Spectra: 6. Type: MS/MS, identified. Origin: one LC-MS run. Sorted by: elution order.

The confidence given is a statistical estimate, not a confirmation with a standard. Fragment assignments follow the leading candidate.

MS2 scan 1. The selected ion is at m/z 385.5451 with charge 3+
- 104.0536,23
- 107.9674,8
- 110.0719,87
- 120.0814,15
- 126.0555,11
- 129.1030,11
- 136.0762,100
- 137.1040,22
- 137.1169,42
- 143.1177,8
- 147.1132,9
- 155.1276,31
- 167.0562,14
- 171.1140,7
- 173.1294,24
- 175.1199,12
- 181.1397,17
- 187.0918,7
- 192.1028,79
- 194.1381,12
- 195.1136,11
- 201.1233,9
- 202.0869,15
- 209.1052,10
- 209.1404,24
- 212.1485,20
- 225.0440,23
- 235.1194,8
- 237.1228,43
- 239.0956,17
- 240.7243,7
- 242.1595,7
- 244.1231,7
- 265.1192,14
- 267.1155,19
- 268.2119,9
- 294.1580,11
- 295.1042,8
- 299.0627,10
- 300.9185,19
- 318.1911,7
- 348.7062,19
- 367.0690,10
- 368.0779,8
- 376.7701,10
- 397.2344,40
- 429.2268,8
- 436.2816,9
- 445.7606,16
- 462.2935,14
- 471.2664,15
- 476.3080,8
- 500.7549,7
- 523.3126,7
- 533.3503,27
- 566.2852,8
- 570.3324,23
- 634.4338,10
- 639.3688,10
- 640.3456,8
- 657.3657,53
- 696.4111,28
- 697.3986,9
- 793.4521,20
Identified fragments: 110.0719 is imm H, 136.0762 is imm Y, 137.1169 is y1-18, 155.1276 is y1, 194.1381 is y2-18, 212.1485 is y2, 237.1228 is a2, 265.1192 is b2, 348.7062 is y6^2, 397.2344 is y7^2, 429.2268 is int PPPH, 445.7606 is y8^2, 462.2935 is y4, 500.7549 is b9^2, 566.2852 is int PPPHH, 696.4111 is y6, 793.4521 is y7
Proposed peptides:
* YTPPPHHIGK[Label:13C(6)15N(2)]: 0.99
Monoisotopic mass: 1153.6124 Da

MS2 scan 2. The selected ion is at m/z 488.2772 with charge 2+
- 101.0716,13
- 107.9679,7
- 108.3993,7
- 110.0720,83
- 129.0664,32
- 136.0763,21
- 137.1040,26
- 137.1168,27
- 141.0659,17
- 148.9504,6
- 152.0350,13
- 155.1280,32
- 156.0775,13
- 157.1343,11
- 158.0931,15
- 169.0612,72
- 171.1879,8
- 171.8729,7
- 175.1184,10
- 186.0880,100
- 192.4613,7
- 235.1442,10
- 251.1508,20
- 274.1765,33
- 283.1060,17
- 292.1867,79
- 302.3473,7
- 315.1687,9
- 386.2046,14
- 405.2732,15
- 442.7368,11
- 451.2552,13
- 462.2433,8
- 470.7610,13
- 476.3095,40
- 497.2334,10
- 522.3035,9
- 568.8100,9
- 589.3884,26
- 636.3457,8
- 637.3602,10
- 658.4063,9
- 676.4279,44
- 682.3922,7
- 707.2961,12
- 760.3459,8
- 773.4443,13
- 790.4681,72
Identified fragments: 101.0716 is imm Q, 110.0720 is imm H, 137.1168 is y1-18, 155.1280 is y1, 158.0931 is a2, 169.0612 is b2-17, 186.0880 is b2, 251.1508 is int LH, 274.1765 is y2-18, 283.1060 is b3-17, 292.1867 is y2, 315.1687 is int NSL, 386.2046 is int NSLA, 405.2732 is y3, 451.2552 is y8-17^2, 476.3095 is y4, 589.3884 is y5, 658.4063 is y6-18, 676.4279 is y6, 773.4443 is y7-17, 790.4681 is y7
Proposed peptides:
* GQNSLALHK[Label:13C(6)15N(2)]: 0.99
Monoisotopic mass: 974.5389 Da

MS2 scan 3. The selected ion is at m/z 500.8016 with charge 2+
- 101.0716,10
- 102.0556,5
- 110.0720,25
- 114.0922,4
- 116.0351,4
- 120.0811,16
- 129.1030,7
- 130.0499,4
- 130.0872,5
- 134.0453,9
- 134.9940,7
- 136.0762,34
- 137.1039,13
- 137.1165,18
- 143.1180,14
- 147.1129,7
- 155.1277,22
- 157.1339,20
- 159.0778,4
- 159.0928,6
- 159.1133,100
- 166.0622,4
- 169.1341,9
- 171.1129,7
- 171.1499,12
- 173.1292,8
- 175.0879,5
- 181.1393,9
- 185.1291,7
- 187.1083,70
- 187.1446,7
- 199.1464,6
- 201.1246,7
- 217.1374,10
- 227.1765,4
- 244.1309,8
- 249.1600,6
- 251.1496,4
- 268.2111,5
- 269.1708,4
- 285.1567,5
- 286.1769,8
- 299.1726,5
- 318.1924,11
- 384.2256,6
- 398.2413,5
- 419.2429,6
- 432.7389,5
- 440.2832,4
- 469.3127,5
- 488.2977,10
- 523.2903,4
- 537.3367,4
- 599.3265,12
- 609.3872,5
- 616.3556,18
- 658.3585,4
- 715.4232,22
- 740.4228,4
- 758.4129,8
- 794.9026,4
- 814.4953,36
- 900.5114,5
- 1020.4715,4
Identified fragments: 101.0716 is imm Q, 136.0762 is imm Y, 137.1165 is y1-18, 143.1180 is int GL-28, 155.1277 is y1, 159.1133 is a2, 171.1129 is int GL, 171.1499 is int VV-28, 187.1083 is b2, 199.1464 is int VV, 285.1567 is int VQG, 286.1769 is b3, 299.1726 is int QGL, 318.1924 is y2, 384.2256 is int VVQG, 398.2413 is int VQGL, 488.2977 is y4, 599.3265 is y5-17, 616.3556 is y5, 715.4232 is y6, 814.4953 is y7
Proposed peptides:
* SVVVQGLYK[Label:13C(6)15N(2)]: 0.99
Monoisotopic mass: 999.5844 Da

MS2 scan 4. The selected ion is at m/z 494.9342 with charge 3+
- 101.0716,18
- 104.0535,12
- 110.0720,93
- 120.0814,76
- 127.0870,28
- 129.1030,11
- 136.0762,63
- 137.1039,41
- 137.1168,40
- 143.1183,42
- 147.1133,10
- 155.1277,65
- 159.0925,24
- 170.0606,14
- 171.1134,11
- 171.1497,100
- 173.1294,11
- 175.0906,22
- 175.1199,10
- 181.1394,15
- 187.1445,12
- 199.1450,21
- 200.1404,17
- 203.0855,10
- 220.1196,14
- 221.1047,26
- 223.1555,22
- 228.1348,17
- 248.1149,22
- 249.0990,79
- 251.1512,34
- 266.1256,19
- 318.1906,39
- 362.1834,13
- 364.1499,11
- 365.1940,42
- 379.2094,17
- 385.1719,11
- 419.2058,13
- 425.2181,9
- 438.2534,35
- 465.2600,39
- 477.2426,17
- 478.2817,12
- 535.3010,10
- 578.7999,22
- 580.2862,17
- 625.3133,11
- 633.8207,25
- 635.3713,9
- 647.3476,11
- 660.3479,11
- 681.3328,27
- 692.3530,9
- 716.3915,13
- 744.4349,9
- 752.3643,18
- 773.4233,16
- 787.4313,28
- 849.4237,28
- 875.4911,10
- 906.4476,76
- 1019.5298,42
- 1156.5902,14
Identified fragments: 101.0716 is imm Q, 110.0720 is imm H, 120.0814 is imm F, 136.0762 is imm Y, 137.1168 is y1-18, 143.1183 is int LG-28, 155.1277 is y1, 171.1134 is int LG, 171.1497 is a2, 199.1450 is b2, 200.1404 is int VQ-28, 223.1555 is int HL-28, 228.1348 is int VQ, 251.1512 is int HL, 266.1256 is int QH, 318.1906 is y2, 364.1499 is int TDF, 365.1940 is int VQH, 379.2094 is int QHL, 385.1719 is int PATD, 425.2181 is y7^2, 465.2600 is y3, 478.2817 is int VQHL, 578.7999 is y10^2, 580.2862 is y4, 633.8207 is y11-18^2, 681.3328 is y5, 692.3530 is y12^2, 752.3643 is y6, 849.4237 is y7, 906.4476 is y8, 1019.5298 is y9, 1156.5902 is y10
Proposed peptides:
* VVQHLGPATDFYK[Label:13C(6)15N(2)]: 0.99
Monoisotopic mass: 1481.7758 Da

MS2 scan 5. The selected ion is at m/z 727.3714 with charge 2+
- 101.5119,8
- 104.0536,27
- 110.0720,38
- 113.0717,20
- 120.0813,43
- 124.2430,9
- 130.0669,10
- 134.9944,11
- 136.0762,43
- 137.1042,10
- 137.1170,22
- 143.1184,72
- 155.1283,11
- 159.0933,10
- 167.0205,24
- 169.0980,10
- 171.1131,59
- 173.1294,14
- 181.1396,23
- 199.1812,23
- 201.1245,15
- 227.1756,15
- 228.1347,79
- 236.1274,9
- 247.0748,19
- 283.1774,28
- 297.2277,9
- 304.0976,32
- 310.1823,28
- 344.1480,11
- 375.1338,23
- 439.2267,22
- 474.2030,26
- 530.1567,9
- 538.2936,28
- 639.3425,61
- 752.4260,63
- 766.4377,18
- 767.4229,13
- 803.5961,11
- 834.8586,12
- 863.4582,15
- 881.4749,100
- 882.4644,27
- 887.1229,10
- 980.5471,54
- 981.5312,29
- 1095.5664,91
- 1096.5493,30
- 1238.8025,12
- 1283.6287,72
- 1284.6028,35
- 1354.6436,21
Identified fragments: 104.0536 is imm M, 143.1184 is a2, 171.1131 is b2, 173.1294 is int TV-28, 181.1396 is y1, 201.1245 is int TV, 228.1347 is b3, 247.0748 is int MD, 304.0976 is int GMD, 310.1823 is y2, 344.1480 is int DVE, 375.1338 is int AGMD, 439.2267 is y3, 474.2030 is b5, 538.2936 is y4, 639.3425 is y5, 752.4260 is y6, 863.4582 is y7-18, 881.4749 is y7, 980.5471 is y8, 1095.5664 is y9, 1283.6287 is y11
Proposed peptides:
* VAGMDVELTVEER[Label:13C(6)]: 0.99
Monoisotopic mass: 1452.7226 Da

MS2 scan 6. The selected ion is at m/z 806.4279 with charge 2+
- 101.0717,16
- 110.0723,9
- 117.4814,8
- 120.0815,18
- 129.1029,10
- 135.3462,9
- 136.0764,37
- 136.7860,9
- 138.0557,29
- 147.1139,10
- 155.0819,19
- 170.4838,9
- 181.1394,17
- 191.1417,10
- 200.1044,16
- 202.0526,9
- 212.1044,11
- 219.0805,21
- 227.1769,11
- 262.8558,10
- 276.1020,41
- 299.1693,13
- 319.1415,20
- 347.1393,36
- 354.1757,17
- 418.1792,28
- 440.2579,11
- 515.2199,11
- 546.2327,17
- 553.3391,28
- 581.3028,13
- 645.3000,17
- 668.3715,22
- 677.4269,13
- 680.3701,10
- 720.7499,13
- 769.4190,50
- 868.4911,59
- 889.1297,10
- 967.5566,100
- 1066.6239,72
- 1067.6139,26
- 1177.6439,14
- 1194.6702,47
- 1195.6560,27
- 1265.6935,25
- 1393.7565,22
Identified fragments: 101.0717 is imm Q, 155.0819 is b2-64, 181.1394 is y1, 200.1044 is int AQ, 212.1044 is b3-64, 219.0805 is b2, 276.1020 is b3, 319.1415 is a4, 347.1393 is b4, 354.1757 is b5-64, 418.1792 is b5, 440.2579 is y4, 546.2327 is b6, 553.3391 is y5, 581.3028 is b7-64, 645.3000 is b7, 668.3715 is y6, 680.3701 is b8-64, 769.4190 is y7, 868.4911 is y8, 967.5566 is y9, 1066.6239 is y10, 1177.6439 is y11-17, 1194.6702 is y11, 1265.6935 is y12, 1393.7565 is y14
Proposed peptides:
* AM[Oxidation]GAAQVVVTDLSATR[Label:13C(6)]: 0.99
Monoisotopic mass: 1610.8393 Da

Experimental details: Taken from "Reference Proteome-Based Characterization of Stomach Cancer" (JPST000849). The biological source of the sample is Homo sapiens. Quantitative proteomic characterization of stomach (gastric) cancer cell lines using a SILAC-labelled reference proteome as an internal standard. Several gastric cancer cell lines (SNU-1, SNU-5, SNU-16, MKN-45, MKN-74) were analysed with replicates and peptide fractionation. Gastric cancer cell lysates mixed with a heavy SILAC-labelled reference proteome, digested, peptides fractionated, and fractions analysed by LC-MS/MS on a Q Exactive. Digest: trypsin. Mass spectrometer: Q Exactive. Fragmentation method: HCD.